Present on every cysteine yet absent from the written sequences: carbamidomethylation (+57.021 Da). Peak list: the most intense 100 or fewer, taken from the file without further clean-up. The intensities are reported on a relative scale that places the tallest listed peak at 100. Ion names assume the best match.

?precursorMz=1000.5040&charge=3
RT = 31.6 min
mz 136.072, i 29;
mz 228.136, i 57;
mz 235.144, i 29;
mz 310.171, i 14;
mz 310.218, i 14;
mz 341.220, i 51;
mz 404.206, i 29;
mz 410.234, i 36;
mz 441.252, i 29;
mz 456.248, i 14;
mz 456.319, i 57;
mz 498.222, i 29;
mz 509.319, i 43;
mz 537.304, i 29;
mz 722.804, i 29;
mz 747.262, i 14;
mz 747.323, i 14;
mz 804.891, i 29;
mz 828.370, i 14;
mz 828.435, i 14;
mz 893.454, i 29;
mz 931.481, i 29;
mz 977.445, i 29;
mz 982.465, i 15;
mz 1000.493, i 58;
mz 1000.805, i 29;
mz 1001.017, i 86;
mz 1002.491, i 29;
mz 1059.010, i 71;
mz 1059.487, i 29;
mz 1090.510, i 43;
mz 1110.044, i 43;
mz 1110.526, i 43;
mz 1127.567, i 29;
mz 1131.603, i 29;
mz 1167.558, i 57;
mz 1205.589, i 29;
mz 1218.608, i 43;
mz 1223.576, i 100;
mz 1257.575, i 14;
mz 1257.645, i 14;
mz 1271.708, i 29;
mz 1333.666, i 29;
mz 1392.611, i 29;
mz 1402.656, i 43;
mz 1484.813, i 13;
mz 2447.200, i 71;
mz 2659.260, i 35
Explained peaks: 456.32 y4; 931.48 y7; 1402.66 y11; 1059.01 y18++; 1223.58 y21++; 2659.26 y23; 228.14 b2; 341.22 b3; 537.30 b5-NH3
Interpretation: LNINVIDTPGFGDQINNDKCWEPLVK - high, 90%
Mods: only the fixed ones; Elemental formula: C133H207N35O42S; Calculated mass: 2998.4859 Da; Precursor mass error: +1.4 ppm; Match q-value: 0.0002; Residues the ladder does not order: L1-N2, N4-V5, I6-T8, P9-I15, N16-K19, C20-E22, P23-K26

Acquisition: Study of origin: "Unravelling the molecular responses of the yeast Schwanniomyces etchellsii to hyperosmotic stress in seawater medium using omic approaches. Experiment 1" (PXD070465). Recorded for this sample: organism: Schwanniomyces etchellsii; strain: CECT 11406; material: yeast cells. Proteins were proteolysed with trypsin. Recorded on TripleTOF 6600+.